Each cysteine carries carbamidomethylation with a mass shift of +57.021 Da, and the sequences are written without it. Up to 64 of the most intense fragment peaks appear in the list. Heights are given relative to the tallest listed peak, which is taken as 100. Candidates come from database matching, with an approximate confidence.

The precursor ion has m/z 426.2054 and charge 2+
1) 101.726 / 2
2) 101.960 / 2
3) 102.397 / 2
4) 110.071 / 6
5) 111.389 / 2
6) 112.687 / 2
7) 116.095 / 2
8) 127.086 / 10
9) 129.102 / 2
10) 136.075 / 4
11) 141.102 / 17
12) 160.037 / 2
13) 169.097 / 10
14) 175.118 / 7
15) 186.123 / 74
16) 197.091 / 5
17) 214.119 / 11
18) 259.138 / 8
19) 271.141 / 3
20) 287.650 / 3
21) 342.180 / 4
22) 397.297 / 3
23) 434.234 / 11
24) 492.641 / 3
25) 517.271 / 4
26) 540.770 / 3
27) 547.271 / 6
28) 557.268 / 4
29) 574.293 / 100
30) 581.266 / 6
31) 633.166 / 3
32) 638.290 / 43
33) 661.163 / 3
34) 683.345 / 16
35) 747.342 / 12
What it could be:
* NVGM(+15.99)GTTR, 0.98
Mods: oxidation on M4
Molecular formula: C32H58N12O13S
Explained intensity: 69%
Precursor neutral mass: 850.396 Da
What each peak is:
- 175.118: y1
- 434.234: y4
- 581.266: y5
- 638.290: y6
- 214.119: b2
- 271.141: b3
- 259.138: y2-NH3
- 517.271: y5-CH4SO
- 574.293: y6-CH4SO
- 197.091: b2-NH3
- 186.123: a2

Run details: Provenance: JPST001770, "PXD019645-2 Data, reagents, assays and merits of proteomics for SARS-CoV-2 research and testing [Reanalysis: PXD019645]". The protease used was trypsin. The peptides were measured on Orbitrap Fusion Lumos.